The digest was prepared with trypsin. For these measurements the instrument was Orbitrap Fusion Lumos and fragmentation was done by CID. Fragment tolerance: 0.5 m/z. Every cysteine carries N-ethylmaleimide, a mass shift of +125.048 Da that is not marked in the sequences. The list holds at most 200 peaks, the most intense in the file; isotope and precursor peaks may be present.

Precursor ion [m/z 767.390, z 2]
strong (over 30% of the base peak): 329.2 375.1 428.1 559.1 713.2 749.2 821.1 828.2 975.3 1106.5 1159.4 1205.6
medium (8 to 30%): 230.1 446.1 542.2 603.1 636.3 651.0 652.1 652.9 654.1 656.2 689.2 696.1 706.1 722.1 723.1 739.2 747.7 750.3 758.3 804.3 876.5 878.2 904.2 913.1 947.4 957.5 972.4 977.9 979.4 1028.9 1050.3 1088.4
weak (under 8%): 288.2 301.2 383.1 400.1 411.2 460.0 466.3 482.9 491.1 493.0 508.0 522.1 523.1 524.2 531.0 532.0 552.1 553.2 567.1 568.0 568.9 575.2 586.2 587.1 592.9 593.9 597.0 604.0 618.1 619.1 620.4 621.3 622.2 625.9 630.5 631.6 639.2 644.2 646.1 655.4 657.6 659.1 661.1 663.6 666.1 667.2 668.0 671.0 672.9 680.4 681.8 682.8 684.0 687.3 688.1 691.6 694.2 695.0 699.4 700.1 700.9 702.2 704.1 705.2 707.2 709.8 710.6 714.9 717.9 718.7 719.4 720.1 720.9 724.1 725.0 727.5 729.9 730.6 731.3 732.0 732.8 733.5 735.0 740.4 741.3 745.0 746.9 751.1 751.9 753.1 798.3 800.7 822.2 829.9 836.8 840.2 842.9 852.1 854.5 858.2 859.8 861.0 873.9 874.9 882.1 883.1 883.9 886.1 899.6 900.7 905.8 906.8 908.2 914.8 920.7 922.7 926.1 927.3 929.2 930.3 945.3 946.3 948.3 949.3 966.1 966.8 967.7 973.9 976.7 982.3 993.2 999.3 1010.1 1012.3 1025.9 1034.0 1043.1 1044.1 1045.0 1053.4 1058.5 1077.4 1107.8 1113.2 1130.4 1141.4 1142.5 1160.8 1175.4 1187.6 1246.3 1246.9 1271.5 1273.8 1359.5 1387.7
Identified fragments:
230.1: b2
288.2: y2
329.2: b3
375.1: y3
400.1: a4
428.1: b4
446.1: y4
542.2: b5-17 or y5-17
559.1: b5 or y5
603.1: y11^2+
656.2: y6
689.2: b6-17
706.1: b6
707.2: b6 isotope
713.2: y7
758.3: parent-18^2+
804.3: b7-17
821.1: b7
822.2: b7 isotope
828.2: y8
878.2: b8
957.5: y9-18 or b9-18
975.3: y9 or b9
1088.4: b10
1106.5: y10
1141.4: b11-18
1159.4: b11
1205.6: y11
1359.5: b13
Suggested sequence: DNVVMFDGPLASLR
Probability: 0.99
Mods: none | Molecular formula: C67H108N18O21S | Theoretical neutral mass: 1532.7657 Da | Cleavages seen: 10 of 13 | Residues the ladder does not order: D1-N2, M5-F6, P9-L10